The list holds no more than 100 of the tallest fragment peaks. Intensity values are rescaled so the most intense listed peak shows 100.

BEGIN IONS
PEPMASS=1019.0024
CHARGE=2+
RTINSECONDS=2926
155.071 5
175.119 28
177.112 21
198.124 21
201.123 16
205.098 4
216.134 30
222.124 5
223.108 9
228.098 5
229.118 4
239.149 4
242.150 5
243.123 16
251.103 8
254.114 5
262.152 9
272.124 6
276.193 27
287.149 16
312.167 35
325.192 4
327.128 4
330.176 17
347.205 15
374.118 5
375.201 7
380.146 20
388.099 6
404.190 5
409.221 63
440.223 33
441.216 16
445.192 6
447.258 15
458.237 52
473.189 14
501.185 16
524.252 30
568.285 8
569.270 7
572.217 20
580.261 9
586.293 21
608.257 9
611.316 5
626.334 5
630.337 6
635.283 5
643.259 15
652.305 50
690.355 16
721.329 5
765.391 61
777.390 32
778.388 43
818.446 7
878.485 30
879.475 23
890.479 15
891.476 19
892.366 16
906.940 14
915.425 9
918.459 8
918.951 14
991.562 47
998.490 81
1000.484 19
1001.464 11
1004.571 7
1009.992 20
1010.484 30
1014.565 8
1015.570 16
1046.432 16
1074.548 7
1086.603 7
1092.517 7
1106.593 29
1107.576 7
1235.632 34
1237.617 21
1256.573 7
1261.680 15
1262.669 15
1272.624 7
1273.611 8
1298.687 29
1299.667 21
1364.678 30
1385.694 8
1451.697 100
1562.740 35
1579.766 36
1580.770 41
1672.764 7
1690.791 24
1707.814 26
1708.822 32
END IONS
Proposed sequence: GGSKQQSEEDLLLQDFSR
Assignment confidence: 0.99
Other possibilities: none in contention
Mods: none
Elemental formula: C85H137N25O33
Theoretical neutral mass: 2035.9811 Da
Precursor error: +4.5 ppm
Backbone bonds with an ion: 15 of 17
Measured neutral mass: 2035.990 Da
Residues the ladder does not order: G1-S3
Assignments: 175.119 y1, 198.124 int(SK-H2O), 201.123 int(DL-CO), 216.134 int(SK), 229.118 int(DL), 242.150 int(LQ), 262.152 y2, 312.167 b4-H2O, 330.176 b4, 374.118 int(EED), 409.221 y3, 440.223 b5-H2O, 441.216 b5-NH3, 458.237 b5, 524.252 y4, 568.285 b6-H2O, 569.270 b6-NH3, 580.261 b11^2, 586.293 b6, 635.283 y5-NH3, 652.305 y5, 765.391 y6, 878.485 y7, 918.459 y15^2, 991.562 y8, 1009.992 p-H2O^2, 1010.484 p-NH3^2, 1046.432 b10, 1106.593 y9, 1235.632 y10, 1272.624 b12, 1364.678 y11, 1385.694 b13, 1451.697 y12, 1562.740 y13-NH3, 1579.766 y13, 1580.770 y13 M+1, 1690.791 y14-NH3, 1707.814 y14, 1708.822 y14 M+1

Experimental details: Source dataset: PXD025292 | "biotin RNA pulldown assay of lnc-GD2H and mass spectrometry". This one is from Mus musculus. The study asks which proteins bind the long non-coding RNA lnc-GD2H in mouse C2C12 myoblasts. Biotinylated lnc-GD2H RNA made by in vitro transcription was incubated with C2C12 protein extract and pulled down with streptavidin beads. A gel band differing from the antisense control was excised for MS identification. Sample details: strain: C2C12; material: myoblast cell protein extract; treatment: biotinylated lnc-GD2H RNA pulldown; extract: streptavidin RNA pulldown, excised gel band. enzyme=trypsin. Measurements were performed with Q Exactive as the instrument.